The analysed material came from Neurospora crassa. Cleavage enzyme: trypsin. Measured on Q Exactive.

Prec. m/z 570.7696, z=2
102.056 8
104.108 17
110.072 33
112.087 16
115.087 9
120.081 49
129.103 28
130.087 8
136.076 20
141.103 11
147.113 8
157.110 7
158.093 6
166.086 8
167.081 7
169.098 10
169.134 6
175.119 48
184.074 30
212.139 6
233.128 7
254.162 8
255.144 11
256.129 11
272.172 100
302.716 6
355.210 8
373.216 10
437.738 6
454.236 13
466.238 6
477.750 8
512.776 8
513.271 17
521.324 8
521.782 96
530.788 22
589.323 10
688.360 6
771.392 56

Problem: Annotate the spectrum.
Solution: 175.12 is y1 | 272.17 is y2 | 169.10 is b2 | 454.24 is b4 | 688.36 is b6 | 157.11 is y1-H2O | 158.09 is y1-NH3 | 254.16 is y2-H2O | 255.14 is y2-NH3 | 355.21 is y3-H3PO4 | 589.32 is y5-H3PO4 | 373.22 is y6-H3PO4(2+) | 437.74 is y7-H3PO4(2+) | 771.39 is b7-H3PO4 | 141.10 is a2 | 521.78 is precursor-H3PO4(2+) | 102.06 is Imm-E | 110.07 is Imm-H | 112.09 is Imm-R-NH3

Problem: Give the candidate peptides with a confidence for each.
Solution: APERPHT(ph)PR - firm, 99%

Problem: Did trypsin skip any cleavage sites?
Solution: No missed cleavages.

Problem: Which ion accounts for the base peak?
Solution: Identity of m/z 272.172: y2 - the last 2 residues (PR), charge 1+.